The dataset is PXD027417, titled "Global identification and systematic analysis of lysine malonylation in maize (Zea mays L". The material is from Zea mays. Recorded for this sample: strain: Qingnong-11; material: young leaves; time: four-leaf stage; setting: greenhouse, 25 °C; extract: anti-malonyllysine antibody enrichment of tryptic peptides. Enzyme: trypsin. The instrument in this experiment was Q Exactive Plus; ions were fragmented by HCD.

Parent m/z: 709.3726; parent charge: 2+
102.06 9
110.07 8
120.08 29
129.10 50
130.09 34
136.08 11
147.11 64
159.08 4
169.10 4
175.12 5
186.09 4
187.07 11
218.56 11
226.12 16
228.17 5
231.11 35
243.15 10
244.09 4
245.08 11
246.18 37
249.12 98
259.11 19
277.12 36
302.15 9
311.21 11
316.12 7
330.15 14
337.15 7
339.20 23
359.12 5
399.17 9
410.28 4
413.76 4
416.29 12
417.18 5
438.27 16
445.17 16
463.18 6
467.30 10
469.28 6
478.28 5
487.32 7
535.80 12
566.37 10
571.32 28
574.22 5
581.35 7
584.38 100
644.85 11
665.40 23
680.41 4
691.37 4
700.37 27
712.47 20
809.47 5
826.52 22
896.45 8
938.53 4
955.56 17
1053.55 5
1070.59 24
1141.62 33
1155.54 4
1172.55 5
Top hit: EFADENKPAGLVK, 0.99
Mods: none | Molecular formula: C63H100N16O21 | Calculated monoisotopic mass: 1416.7249 Da | Error: +4.1 ppm | Explained intensity: 82% | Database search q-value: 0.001
Fragment matches: 584.38 y6, 249.12 a2, 147.11 y1, 129.10 y1-H2O, 246.18 y2, 277.12 b2, 130.09 y1-NH3, 1141.62 y11, 120.08 imm(F), 571.32 y11²⁺, 700.37 precursor-H2O²⁺, 1070.59 y10, 339.20 internal PAGL, 826.52 y8, 712.47 y7, 259.11 b2-H2O, 955.56 y9, 438.27 internal PAGLV, 445.17 b4-H2O, 226.12 internal PAG, 330.15 b3-H2O, 535.80 y10²⁺, 416.29 y4, 644.85 y12²⁺, 187.07 internal AD, 245.08 internal DE, 243.15 internal NK, 102.06 a1, 487.32 y5, 316.12 internal ADE, 469.28 y9-H2O²⁺, 463.18 b4, 359.12 internal DEN, 1053.55 y10-NH3, 574.22 b5-H2O, 1172.55 b11, 478.28 y9²⁺, 228.17 y2-H2O, 413.76 y8²⁺, 938.53 y9-NH3, 1155.54 b11-NH3, 169.10 internal PA, 159.08 internal AD-CO, 244.09 internal EN